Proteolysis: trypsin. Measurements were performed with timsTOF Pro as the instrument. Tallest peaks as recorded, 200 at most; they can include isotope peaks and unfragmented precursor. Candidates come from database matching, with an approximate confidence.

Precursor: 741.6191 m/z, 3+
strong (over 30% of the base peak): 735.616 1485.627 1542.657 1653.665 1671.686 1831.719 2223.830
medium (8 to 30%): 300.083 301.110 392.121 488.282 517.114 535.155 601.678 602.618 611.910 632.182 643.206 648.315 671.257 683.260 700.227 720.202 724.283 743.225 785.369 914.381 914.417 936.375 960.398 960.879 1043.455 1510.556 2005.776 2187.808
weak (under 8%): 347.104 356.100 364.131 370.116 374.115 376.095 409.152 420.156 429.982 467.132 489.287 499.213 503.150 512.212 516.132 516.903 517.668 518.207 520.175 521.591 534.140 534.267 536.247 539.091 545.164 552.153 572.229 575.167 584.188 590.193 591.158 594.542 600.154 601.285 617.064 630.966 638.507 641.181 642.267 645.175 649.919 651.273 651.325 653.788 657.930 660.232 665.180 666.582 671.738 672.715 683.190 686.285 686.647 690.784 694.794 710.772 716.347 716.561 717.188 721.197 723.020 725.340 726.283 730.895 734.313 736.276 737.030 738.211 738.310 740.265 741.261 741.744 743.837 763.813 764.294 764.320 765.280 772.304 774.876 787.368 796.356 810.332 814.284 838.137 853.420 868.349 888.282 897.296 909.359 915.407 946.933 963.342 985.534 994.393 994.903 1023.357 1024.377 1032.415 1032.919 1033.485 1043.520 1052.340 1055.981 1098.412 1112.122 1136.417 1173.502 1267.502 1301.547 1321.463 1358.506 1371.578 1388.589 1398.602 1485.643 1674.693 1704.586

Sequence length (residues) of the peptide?
Residues: 19.

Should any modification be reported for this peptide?
Yes. What should be reported: carbamidomethylation on C1, carbamidomethylation on C5 and carbamidomethylation on C15.

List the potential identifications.
C[+57.0215]GSSC[+57.0215]EGPSEEEEHC[+57.0215]VVDR, 98%

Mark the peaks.
488.282 y4+
648.315 y5+ +C[+57.0215]
785.369 y6+ +H
914.417 y7+ +E
1043.455 y8+ +E
1301.547 y10+ +EE
651.273 y10++
1388.589 y11+ +S
694.794 y11++
1485.627 y12+ +P
1542.657 y13+ +G
1671.686 y14+ +E
1831.719 y15+ +C[+57.0215]
2005.776 y17+ +SS
392.121 b4+
552.153 b5+ +C[+57.0215]
738.211 b7+ +EG
642.267 y10-H2O++
686.285 y11-NH3++
734.313 y12-H2O++
1653.665 y14-H2O+
994.393 y17-H2O++
374.115 b4-H2O+
534.140 b5-H2O+
720.202 b7-H2O+
735.616 prec-H2O+++
489.287 y4+ M+1
994.903 y17-H2O++ M+1

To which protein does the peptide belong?
Properdin (LOC100136651, A0A8C7PMN8, Oncorhynchus mykiss), residues 161 to 179 (not unique: other genes encoding it, 3).

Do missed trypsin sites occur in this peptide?
Zero.